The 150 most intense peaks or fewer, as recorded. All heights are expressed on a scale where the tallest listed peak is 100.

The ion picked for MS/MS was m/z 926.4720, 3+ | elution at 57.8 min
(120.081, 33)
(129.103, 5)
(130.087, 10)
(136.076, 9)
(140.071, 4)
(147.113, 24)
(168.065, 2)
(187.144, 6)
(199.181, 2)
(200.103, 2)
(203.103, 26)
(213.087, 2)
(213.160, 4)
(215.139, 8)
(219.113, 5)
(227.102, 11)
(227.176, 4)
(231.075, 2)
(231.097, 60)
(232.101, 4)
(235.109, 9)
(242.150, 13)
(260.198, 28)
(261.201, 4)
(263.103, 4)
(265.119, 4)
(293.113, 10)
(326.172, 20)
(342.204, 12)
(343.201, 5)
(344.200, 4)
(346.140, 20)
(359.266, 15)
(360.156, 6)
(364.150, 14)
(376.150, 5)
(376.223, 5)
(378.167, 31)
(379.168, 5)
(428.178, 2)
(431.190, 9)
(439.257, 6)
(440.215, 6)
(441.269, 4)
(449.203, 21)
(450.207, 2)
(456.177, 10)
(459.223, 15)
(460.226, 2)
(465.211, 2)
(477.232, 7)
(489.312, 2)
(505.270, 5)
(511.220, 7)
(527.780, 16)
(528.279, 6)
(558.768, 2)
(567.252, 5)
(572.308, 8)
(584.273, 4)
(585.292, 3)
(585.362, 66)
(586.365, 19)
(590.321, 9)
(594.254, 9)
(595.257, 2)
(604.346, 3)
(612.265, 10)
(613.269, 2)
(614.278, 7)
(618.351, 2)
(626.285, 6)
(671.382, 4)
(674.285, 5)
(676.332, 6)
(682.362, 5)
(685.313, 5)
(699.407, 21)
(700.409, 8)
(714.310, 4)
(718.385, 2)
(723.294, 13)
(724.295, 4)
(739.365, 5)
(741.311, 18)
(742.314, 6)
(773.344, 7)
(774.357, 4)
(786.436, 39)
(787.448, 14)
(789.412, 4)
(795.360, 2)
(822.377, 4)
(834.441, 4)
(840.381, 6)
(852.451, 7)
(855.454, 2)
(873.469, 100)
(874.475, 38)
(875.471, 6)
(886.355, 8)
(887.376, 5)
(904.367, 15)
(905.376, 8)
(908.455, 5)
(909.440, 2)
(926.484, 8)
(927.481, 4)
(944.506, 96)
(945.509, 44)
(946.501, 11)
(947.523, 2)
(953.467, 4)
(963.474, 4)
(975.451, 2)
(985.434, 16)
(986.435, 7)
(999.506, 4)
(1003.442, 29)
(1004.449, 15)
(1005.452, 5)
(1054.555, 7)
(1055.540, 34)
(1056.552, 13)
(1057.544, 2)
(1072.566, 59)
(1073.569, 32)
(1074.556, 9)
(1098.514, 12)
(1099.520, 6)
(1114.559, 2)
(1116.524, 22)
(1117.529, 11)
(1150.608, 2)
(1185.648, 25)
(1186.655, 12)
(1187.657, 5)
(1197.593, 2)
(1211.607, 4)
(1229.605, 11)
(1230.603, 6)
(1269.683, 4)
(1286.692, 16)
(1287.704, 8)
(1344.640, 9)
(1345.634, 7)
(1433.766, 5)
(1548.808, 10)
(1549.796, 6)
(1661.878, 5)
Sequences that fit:
1. TEFAYEYVLLDFTLQASSNPEVIK (99%)
Formula: C129H193N27O41
Theoretical neutral mass: 2776.3847 Da
Mass error: +3.4 ppm
Species: Homo sapiens
Precursor neutral mass: 2776.394 Da
Stretches of unproven order: T1-E2, P20-E21
Peak labels:
873.469: y8
944.506: y9
585.362: y5
231.097: b2
1072.566: y10
945.509: y9 13C
786.436: y7
874.475: y8 13C
1055.540: y10-NH3
120.081: Imm-F
1073.569: y10 13C
378.167: b3
1003.442: b8
260.198: y2
203.103: a2
1185.648: y11
147.113: y1
1116.524: b9
449.203: b4
699.407: y6
326.172: int. PEV
346.140: int. AYE-H2O
586.365: y5 13C
741.311: b6
1286.692: y12
527.780: y10-H2O²⁺
985.434: b8-H2O
904.367: b7
359.266: y3
1004.449: b8 13C
364.150: int. AYE
242.150: int. LQ
1056.552: y10-NH3 13C
723.294: b6-H2O
1098.514: b9-H2O
1186.655: y11 13C
342.204: int. LLD
1229.605: b10
1117.529: b9 13C
227.102: int. PE
612.265: b5
293.113: int. YE
456.177: int. YEY
130.087: y1-NH3
235.109: int. AY
594.254: b5-H2O
136.076: Imm-Y
1344.640: b11
431.190: b4-H2O
1287.704: y12 13C
215.139: int. TL
905.376: b7 13C
700.409: y6 13C
477.232: int. LDFT
1345.634: b11 13C
511.220: int. EFAY
986.435: b8-H2O 13C
1054.555: y10-H2O
1230.603: b10 13C
439.257: int. PEVI
440.215: int. NPEV
875.471: y8 13C2
1099.520: b9-H2O 13C
742.314: b6 13C
187.144: int. TL-CO
528.279: y10-H2O²⁺ 13C
360.156: b3-H2O
343.201: int. TLQ
379.168: b3 13C
1005.452: b8 13C2
1661.878: y15
129.103: y1-H2O
1433.766: y13
219.113: int. FA
505.270: int. EYVL
376.223: int. YVL
1187.657: y11 13C2
584.273: a5
724.295: b6-H2O 13C
227.176: int. LL
1211.607: b10-H2O
263.103: int. DF
261.201: y2 13C
213.160: int. VL
232.101: b2 13C
441.269: int. VLLD
265.119: int. YE-CO
855.454: y8-H2O
595.257: b5-H2O 13C
200.103: int. QA
450.207: b4 13C
975.451: a8
613.269: b5 13C
213.087: b2-H2O
428.178: int. SNPE
199.181: int. LL-CO

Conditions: Sample origin: Homo sapiens. Proteolytic enzyme: trypsin. Fragmentation by HCD.